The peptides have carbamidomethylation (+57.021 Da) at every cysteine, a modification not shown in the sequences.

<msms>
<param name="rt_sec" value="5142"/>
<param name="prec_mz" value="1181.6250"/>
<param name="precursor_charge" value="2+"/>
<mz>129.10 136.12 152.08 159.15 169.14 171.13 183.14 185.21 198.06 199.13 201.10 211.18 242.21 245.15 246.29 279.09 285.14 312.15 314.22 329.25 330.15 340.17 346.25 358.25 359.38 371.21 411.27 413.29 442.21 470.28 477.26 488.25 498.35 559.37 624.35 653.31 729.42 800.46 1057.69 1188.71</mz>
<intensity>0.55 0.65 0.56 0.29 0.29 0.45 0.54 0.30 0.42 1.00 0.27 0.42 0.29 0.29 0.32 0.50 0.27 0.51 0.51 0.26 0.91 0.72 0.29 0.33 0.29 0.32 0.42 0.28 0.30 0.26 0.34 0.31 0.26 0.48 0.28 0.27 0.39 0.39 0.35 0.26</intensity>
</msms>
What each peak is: [(246.29, "y2 +VK"), (488.25, "y4 +EL"), (559.37, "y5 +A"), (729.42, "y7 +GI"), (800.46, "y8 +A"), (1057.69, "y11 +GSI"), (1188.71, "y12 +M"), (199.13, "b2 +VV"), (330.15, "b3 +M"), (477.26, "b4 +M(ox)"), (129.10, "y1-H2O"), (470.28, "y4-H2O"), (312.15, "b3-H2O"), (171.13, "a2")]
Sequence: VVMM(ox)PLEASSLMGSIAGIAELVK
Reliability: tentative, 50%
Runners-up: VVM(ox)MPLEASSLMGSIAGIAELVK - tentative, 45%
The site of the modification is ambiguous.
Source protein: Protein QmcA (qmcA, P0AA55)
Position in protein: 274-296
Measured neutral mass: 2361.235 Da

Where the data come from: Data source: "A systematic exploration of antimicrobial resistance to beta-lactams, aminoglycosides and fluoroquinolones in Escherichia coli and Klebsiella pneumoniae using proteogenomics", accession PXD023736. The biological material was derived from Escherichia coli. Overnight Mueller-Hinton II broth cultures pelleted; lysis in deoxycholate buffer with heat and sonication, reduction, alkylation, acetone precipitation, trypsin digestion; nano-LC C18 90-min gradient, Orbitrap Fusion Lumos DDA, HCD with ion trap MS/MS. Conditions of this sample: material: cell pellet; medium: Mueller-Hinton II broth; time: overnight culture. Enzyme: trypsin. Instrument used: Orbitrap Fusion Lumos. Fragmentation used: HCD. Fragment m/z values are accurate only to about 0.5.